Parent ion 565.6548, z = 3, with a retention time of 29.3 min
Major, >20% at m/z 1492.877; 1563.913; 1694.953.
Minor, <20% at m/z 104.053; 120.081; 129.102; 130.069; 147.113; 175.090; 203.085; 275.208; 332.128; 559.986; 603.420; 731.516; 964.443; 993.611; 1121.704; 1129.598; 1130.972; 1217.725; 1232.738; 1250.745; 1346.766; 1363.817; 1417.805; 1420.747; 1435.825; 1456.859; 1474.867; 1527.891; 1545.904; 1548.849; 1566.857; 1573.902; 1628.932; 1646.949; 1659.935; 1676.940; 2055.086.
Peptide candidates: {"MAEIEKFDKSKLKK": "almost certain"}
Modified residues: none; Monoisotopic mass: 1693.9437 Da; Error: -0.7 ppm; Cleavages seen: 10 of 13; Order taken from the database: F7-D8, S10-L12
What each peak is: imm. M 104.053; imm. F 120.081; y1-H2O 129.102; y1 147.113; a2 175.090; b2 203.085; y2 275.208; b3 332.128; y5 603.420; y6 731.516; b8 964.443; y8 993.611; y9 1121.704; y10-H2O 1232.738; y10 1250.745; b12 1420.747; y12-H2O 1474.867; y12 1492.877; y13-H2O 1545.904; b13 1548.849; y13 1563.913; parent 1694.953

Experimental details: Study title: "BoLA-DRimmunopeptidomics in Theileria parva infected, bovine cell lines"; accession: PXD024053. The sample material stems from Bos taurus. Keep in mind that nobody digested this sample with a protease before measuring it.